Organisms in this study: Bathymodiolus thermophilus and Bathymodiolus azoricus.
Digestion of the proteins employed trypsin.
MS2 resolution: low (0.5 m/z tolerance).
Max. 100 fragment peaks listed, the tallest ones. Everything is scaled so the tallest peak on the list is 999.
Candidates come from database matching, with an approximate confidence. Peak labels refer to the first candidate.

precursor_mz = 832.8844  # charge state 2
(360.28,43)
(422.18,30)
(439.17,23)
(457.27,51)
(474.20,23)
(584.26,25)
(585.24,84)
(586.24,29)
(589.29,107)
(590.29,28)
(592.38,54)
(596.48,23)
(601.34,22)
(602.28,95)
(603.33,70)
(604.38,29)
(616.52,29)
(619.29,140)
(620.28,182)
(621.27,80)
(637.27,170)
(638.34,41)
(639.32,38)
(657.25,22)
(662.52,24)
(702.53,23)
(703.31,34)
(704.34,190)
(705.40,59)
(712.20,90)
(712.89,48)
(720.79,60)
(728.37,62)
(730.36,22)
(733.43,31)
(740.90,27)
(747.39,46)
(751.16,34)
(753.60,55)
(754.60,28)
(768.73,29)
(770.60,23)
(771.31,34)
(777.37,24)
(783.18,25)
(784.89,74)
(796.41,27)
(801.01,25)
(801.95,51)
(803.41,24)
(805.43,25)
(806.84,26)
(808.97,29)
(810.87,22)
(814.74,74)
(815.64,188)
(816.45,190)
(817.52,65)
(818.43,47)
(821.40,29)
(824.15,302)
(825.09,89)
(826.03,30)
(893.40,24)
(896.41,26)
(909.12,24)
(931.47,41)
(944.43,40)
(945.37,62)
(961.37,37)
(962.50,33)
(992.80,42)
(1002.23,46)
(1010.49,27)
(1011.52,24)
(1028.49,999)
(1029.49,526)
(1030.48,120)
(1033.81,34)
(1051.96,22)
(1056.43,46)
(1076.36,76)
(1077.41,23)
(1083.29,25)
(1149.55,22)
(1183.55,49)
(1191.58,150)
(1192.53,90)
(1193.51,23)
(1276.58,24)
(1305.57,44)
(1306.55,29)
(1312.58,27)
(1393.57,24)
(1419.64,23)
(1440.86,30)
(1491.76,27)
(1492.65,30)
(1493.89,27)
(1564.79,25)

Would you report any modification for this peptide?
Negative.

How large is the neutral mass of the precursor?
1663.754 Da, from (m/z − 1.00728) × 2.

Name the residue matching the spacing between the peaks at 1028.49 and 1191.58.
The interval measures 163.09 and matches tyrosine (Y), residue mass 163.06.

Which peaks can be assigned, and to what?
m/z 589.29: y5
m/z 704.34: y6 +D
m/z 931.47: y8 +NI
m/z 1028.49: y9 +P
m/z 1191.58: y10 +Y
m/z 474.20: b5
m/z 637.27: b6 +Y
m/z 961.37: b9 +PNI
m/z 1419.64: b13
m/z 1010.49: y9-H2O
m/z 619.29: b6-H2O
m/z 620.28: b6-NH3
m/z 944.43: b9-NH3
m/z 1149.55: a11
m/z 824.15: parent-H2O^2
m/z 590.29: y5 M+1
m/z 621.27: b6-NH3 M+1
m/z 638.34: b6 M+1
m/z 705.40: y6 M+1
m/z 1029.49: y9 M+1
m/z 1192.53: y10 M+1

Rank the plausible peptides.
GTNSNYPNIDTQNAR
Probability correct: 0.99

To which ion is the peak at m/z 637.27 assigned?
Identity of m/z 637.27: b6 - the first 6 residues (GTNSNY), charge 1+.

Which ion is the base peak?
Identity of m/z 1028.49: y9 - the last 9 residues (PNIDTQNAR), charge 1+.

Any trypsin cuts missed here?
None present.